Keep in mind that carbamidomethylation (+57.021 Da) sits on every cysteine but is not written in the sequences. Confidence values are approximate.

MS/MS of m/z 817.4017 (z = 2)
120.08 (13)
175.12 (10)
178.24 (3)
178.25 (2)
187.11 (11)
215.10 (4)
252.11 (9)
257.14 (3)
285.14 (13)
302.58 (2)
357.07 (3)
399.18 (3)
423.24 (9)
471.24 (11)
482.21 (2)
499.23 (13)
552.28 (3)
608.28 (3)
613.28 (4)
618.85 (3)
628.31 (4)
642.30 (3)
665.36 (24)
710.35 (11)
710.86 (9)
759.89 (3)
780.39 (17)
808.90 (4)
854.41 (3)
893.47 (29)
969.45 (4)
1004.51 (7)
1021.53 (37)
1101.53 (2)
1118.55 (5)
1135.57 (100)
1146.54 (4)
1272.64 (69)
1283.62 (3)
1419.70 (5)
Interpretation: DVFHNQLDLETFR
Reliability: confident
Modifications: none
Elemental formula: C73H108N20O23
Monoisotopic mass: 1632.7896 Da
Mass error: -0.5 ppm
Matched intensity: 92%
Bond coverage: 11 of 12
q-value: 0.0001
Source protein: Bromodomain adjacent to zinc finger domain protein 1A (LOC113504729, A0A7E5WQD0)
Position in protein: 399-411
Observed mass: 1632.789 Da
Residues the ladder does not order: T11-F12
Annotation: 120.08 -> Imm-F, 175.12 -> y1, 187.11 -> a2, 215.10 -> b2, 252.11 -> internal HN, 257.14 -> internal FH-CO, 285.14 -> internal FH, 399.18 -> internal FHN, 423.24 -> y3, 471.24 -> a4, 499.23 -> b4, 552.28 -> y4, 613.28 -> b5, 628.31 -> y10-NH3++, 665.36 -> y5, 710.35 -> y11++, 759.89 -> y12++, 780.39 -> y6, 808.90 -> parent-NH3++, 854.41 -> b7, 893.47 -> y7, 969.45 -> b8, 1004.51 -> y8-NH3, 1021.53 -> y8, 1118.55 -> y9-NH3, 1135.57 -> y9, 1272.64 -> y10, 1419.70 -> y11

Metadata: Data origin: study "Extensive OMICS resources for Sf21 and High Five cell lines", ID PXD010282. The study covers Spodoptera frugiperda and Trichoplusia ni. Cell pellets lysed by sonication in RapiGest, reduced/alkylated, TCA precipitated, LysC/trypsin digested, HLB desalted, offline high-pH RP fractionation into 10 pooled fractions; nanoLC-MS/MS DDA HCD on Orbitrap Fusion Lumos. Sample details: strain: High Five; material: cells; extract: tryptic peptides, high pH reversed-phase prefractionated; method: MaxQuant Andromeda peak list, HCD FTMS. Cleaved with trypsin. Peaks come from MaxQuant's processed lists, in which most multiply charged fragments are given as 1+.